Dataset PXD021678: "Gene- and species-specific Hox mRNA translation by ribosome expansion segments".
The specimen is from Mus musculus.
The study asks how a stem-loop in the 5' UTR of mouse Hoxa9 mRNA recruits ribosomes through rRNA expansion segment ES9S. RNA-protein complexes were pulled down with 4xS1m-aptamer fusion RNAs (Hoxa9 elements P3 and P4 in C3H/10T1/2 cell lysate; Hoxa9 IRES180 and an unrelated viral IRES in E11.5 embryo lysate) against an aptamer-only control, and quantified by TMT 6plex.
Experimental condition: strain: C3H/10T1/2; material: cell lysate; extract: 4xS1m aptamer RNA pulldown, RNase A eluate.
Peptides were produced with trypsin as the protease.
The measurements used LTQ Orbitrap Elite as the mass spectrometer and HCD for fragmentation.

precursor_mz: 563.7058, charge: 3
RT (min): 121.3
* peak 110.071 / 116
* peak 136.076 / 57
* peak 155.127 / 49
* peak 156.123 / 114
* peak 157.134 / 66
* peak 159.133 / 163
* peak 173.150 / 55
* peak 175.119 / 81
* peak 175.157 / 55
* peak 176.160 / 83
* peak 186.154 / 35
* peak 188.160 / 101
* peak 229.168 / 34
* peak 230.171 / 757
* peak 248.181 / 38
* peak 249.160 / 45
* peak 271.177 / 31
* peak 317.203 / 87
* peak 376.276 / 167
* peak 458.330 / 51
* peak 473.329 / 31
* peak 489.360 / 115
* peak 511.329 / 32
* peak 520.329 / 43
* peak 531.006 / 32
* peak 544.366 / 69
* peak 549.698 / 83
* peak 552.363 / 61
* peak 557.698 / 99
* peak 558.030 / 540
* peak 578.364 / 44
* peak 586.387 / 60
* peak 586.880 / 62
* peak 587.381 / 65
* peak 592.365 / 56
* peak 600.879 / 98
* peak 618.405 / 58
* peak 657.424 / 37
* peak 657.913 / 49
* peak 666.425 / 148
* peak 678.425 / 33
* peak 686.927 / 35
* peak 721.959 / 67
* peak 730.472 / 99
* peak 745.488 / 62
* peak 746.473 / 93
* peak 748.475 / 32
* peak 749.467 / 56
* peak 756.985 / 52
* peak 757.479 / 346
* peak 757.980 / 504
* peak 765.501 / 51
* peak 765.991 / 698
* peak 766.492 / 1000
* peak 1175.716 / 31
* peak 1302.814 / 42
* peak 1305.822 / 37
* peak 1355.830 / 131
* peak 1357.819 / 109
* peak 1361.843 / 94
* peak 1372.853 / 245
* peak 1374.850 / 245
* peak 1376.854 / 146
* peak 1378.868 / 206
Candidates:
1. (+229.16)-SLRK(+229.16)QELK(+229.16) (confidence 99%)
PTMs: a TMT 6/10/11-plex tag on the N-terminus, a TMT 6/10/11-plex tag on K4 and a TMT 6/10/11-plex tag on K8 | Chemical formula: C67[13C]12H140N17[15N]3O19 | Theoretical neutral mass: 1688.0917 Da | Precursor error: +2.3 ppm | Matched intensity: 27% | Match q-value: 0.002 | Protein match: Ribosomal L1 domain-containing protein 1 (Rsl1d1, Q8BVY0) | Position in protein: 279-286 | Taxon: Mus musculus | Order not fixed by the main ion series: L2-R3
Peak assignments: 376.276 -> y1; 489.360 -> y2; 618.405 -> y3; 746.473 -> y4; 552.363 -> y5++; 317.203 -> b1; 586.387 -> b3; 600.879 -> b6++; 657.424 -> b7++; 592.365 -> b6-NH3++; 557.698 -> parent-H2O+++; 558.030 -> parent-NH3+++; 230.171 -> whole tag